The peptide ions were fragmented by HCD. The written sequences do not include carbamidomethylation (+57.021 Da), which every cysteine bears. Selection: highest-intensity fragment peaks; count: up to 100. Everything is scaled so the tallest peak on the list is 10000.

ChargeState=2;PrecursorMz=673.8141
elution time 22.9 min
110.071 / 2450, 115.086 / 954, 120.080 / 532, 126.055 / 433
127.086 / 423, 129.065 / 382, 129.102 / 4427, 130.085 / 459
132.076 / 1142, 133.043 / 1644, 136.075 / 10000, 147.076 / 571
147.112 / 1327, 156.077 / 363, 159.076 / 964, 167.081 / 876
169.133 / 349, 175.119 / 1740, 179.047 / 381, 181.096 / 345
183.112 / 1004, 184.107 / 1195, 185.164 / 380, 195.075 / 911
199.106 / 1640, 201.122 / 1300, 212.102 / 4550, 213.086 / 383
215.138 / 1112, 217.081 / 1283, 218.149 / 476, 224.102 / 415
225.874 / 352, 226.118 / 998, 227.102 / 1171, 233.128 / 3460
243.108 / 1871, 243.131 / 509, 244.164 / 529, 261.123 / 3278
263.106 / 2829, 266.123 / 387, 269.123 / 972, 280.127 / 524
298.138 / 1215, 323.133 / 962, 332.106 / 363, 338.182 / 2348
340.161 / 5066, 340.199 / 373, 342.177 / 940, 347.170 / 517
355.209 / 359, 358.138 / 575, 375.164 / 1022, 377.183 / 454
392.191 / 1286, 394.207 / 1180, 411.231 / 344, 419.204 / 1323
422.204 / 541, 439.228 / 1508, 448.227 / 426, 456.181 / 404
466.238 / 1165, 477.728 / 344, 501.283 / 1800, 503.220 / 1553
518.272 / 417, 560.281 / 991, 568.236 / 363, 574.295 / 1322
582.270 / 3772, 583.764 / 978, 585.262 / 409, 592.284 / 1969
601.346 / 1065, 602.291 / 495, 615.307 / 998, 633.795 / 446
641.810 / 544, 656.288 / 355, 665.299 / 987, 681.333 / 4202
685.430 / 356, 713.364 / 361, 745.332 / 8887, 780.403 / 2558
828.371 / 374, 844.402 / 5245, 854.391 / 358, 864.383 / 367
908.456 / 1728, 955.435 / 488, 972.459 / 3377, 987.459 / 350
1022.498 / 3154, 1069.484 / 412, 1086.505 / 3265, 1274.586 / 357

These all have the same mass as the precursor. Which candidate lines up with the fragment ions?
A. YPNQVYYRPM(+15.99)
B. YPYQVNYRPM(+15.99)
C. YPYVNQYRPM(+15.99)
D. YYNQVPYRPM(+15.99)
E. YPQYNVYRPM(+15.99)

Option A. The counts of b and y ions that match are 12 for A, 6 for B, 6 for C, 5 for D and 7 for E.

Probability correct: 0.99
Interpreted peaks: Y immonium at 136.075; y2-CH4SO at 199.106; a2 at 233.128; b2 at 261.123; y2 at 263.106; int PNQ at 340.161; int NQV at 342.177; a3 at 347.170; y3-CH4SO at 355.209; b3-NH3 at 358.138; b3 at 375.164; y3 at 419.204; int PNQV at 439.228; b4 at 503.220; y4-CH4SO at 518.272; y9-CH4SO 2+ at 560.281; a5 at 574.295; y4 at 582.270; y9-NH3 2+ at 583.764; b5-NH3 at 585.262; y9 2+ at 592.284; b5 at 602.291; p-CH4SO 2+ at 641.810; p-NH3 2+ at 665.299; y5-CH4SO at 681.333; y5 at 745.332; y6-CH4SO at 780.403; y6 at 844.402; y7-CH4SO at 908.456; y7-NH3 at 955.435; y7 at 972.459; y8-CH4SO at 1022.498; y8-NH3 at 1069.484; y8 at 1086.505